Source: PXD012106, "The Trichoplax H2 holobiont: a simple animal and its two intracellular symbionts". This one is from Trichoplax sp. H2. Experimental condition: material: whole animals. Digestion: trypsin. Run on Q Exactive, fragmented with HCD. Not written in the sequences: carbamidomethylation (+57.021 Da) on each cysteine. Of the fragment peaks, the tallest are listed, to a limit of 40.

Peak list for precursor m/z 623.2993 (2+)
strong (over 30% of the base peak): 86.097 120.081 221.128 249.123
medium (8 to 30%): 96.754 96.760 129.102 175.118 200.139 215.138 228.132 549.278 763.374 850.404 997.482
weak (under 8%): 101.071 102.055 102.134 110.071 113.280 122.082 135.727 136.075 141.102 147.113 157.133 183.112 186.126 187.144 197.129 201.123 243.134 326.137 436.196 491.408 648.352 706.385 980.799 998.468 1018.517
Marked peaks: 86.097 = immonium L/I, 120.081 = immonium F, 175.118 = y1, 221.128 = a2, 249.123 = b2, 436.196 = y3, 549.278 = y4, 648.352 = y5, 763.374 = y6, 850.404 = y7, 997.482 = y8
Interpretation: TFFSDVICTR, probability 99%
Modified residues: only the fixed ones
Mass error: -1.5 ppm
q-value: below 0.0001
Residues whose order the peaks leave open: T1-F2, C8-T9